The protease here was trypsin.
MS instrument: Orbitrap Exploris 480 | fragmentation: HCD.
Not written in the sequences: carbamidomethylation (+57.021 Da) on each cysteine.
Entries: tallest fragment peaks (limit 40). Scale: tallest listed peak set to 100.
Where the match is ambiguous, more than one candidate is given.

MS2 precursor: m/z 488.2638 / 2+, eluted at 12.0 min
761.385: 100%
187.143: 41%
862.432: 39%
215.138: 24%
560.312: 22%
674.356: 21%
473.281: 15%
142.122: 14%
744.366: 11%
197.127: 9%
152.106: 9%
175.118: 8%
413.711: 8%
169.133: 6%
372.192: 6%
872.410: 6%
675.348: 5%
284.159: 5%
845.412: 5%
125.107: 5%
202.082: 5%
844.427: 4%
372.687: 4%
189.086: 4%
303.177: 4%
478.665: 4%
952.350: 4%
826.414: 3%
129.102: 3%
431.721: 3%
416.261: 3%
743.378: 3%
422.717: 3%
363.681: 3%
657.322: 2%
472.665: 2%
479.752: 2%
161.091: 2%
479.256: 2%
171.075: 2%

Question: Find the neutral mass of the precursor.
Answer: In daltons, 974.513, from (m/z − 1.00728) × 2.

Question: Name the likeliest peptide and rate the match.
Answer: LTSNSGLQR
How sure: near certain, 99%
Alternatives: none found

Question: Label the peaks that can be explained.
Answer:
m/z 161.091: TS-CO internal
m/z 171.075: TS-H2O internal
m/z 175.118: y1
m/z 187.143: a2
m/z 189.086: TS internal
m/z 197.127: b2-H2O
m/z 202.082: SN internal
m/z 215.138: b2
m/z 284.159: b3-H2O
m/z 303.177: y2
m/z 372.192: y7-H2O++
m/z 372.687: y7-NH3++
m/z 416.261: y3
m/z 422.717: y8-H2O++
m/z 431.721: y8++
m/z 473.281: y4
m/z 479.256: prec-H2O++
m/z 479.752: prec-NH3++
m/z 560.312: y5
m/z 657.322: y6-NH3
m/z 674.356: y6
m/z 743.378: y7-H2O
m/z 744.366: y7-NH3
m/z 761.385: y7
m/z 844.427: y8-H2O
m/z 845.412: y8-NH3
m/z 862.432: y8

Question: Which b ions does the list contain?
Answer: b2.

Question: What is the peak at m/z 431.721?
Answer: Ion: y8++. m/z: 431.721. Corresponds to the last 8 residues (TSNSGLQR), charge 2+.

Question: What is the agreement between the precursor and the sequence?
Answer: m/z (calc) = 488.2645; error = -1.5 ppm.